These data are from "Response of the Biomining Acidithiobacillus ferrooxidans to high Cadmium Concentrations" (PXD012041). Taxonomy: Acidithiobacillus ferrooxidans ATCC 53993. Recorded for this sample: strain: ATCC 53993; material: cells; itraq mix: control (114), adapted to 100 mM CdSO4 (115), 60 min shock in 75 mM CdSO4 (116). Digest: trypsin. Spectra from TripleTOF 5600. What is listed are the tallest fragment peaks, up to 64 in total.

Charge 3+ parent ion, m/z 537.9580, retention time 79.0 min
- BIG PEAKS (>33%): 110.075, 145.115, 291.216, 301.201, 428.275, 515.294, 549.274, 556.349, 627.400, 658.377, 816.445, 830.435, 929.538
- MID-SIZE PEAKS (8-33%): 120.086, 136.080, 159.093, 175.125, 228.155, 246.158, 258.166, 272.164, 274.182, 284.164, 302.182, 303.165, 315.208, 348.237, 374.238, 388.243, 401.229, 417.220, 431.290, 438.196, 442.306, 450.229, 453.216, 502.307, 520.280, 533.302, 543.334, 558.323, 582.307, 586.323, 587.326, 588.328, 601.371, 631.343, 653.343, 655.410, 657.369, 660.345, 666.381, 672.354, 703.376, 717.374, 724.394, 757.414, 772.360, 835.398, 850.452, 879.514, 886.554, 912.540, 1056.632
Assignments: 291.22 = y1 +K[iTRAQ4plex], 348.24 = y2 +G, 520.28 = y4 +GD, 246.16 = b1 +[iTRAQ4plex]-T, 717.37 = b6, 816.45 = b7 +V, 929.54 = b8 +L
Call: [iTRAQ4plex]-TGM[Oxidation]VPAVLYGDGK[iTRAQ4plex] - 99%
Mods: an iTRAQ 4-plex tag on the N-terminus, oxidation on M3 and an iTRAQ 4-plex tag on K13
Monoisotopic mass: 1610.8582 Da
Mass error: -3.7 ppm
Explained intensity: 16%
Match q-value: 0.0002
Measured neutral mass: 1610.852 Da
Order not fixed by the main ion series: G2-A6, G10-D11